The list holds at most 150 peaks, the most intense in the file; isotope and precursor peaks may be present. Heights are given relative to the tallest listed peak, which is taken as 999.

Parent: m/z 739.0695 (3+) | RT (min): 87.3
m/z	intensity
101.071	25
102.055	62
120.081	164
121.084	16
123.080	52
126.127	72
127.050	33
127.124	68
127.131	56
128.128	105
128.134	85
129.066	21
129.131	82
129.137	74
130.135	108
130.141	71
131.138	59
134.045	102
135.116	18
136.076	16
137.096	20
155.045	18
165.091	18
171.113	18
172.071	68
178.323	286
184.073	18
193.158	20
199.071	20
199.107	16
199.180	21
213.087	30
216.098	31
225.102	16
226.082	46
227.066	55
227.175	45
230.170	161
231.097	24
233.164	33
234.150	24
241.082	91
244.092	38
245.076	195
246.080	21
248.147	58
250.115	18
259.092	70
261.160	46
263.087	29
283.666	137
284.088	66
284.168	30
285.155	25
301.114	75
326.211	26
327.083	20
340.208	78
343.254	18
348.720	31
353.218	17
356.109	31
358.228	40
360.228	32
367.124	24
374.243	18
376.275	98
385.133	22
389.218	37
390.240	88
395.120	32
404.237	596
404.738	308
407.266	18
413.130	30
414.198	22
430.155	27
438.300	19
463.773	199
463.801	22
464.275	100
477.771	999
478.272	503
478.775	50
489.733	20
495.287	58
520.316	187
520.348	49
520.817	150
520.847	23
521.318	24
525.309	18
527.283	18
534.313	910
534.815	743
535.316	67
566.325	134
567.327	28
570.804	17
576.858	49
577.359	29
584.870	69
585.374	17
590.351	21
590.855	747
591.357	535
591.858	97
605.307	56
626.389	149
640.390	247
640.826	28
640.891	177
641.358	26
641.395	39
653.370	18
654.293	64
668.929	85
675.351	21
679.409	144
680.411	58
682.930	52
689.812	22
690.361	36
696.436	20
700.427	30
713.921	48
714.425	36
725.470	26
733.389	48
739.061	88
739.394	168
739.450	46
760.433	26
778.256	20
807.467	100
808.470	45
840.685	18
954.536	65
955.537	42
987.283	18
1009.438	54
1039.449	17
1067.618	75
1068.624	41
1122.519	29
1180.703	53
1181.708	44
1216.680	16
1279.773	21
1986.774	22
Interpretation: (tmt)-QHAIQFLLVFLLGNEED
Match confidence: 99%
Other contenders: none close
PTMs: a TMT 6/10/11-plex tag on the N-terminus
Theoretical neutral mass: 2214.1888 Da
Precursor error: -0.9 ppm
Share of listed intensity explained: 74%
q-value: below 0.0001
Protein: Inositol polyphosphate 5-phosphatase OCRL (Ocrl, Q6NVF0)
Neutral mass: 2214.187 Da
Interpreted peaks: 134.045 is y(1) | 263.087 is y(2) | 358.228 is b(1) | 495.287 is b(2) | 248.147 is b(2)++ | 566.325 is b(3) | 283.666 is b(3)++ | 679.409 is b(4) | 340.208 is b(4)++ | 807.467 is b(5) | 404.237 is b(5)++ | 954.536 is b(6) | 477.771 is b(6)++ | 1067.618 is b(7) | 534.313 is b(7)++ | 1180.703 is b(8) | 590.855 is b(8)++ | 1279.773 is b(9) | 640.390 is b(9)++ | 713.921 is b(10)++ | 245.076 is y(2)-H2O | 525.309 is b(7)-H2O++ | 733.389 is parent-NH3+++ | 171.113 is internal-LG | 172.071 is internal-GN | 199.180 is internal-LL-CO | 216.098 is internal-NE-CO | 226.082 is internal-NE-H2O | 227.175 is internal-LL | 231.097 is internal-EE-CO | 233.164 is internal-FL-CO | 241.082 is internal-EE-H2O | 244.092 is internal-NE | 259.092 is internal-EE | 261.160 is internal-FL | 285.155 is internal-LGN | 301.114 is internal-GNE | 360.228 is internal-LVF | 374.243 is internal-FLL | 389.218 is internal-IQF | 414.198 is internal-LGNE | 430.155 is internal-GNEE | 101.071 is imm. Q | 102.055 is imm. E | 120.081 is imm. F | 230.170 is tag ion | 126.127 is tag reporter | 127.124 is tag reporter | 127.131 is tag reporter | 128.128 is tag reporter | 128.134 is tag reporter | 129.131 is tag reporter | 129.137 is tag reporter | 130.135 is tag reporter | 130.141 is tag reporter | 131.138 is tag reporter | 121.084 is imm. F 13C | 246.080 is y(2)-H2O 13C | 284.168 is b(3)++ 13C | 404.738 is b(5)++ 13C | 478.272 is b(6)++ 13C | 478.775 is b(6)++ 13C2 | 534.815 is b(7)++ 13C | 535.316 is b(7)++ 13C2 | 567.327 is b(3) 13C | 591.357 is b(8)++ 13C | 591.858 is b(8)++ 13C2 | 640.891 is b(9)++ 13C | 641.395 is b(9)++ 13C2 | 680.411 is b(4) 13C | 714.425 is b(10)++ 13C | 808.470 is b(5) 13C | 955.537 is b(6) 13C | 1068.624 is b(7) 13C | 1181.708 is b(8) 13C

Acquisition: The specimen is from Mus musculus. Enzyme used for proteolysis: trypsin. MS instrument: Orbitrap Fusion Lumos.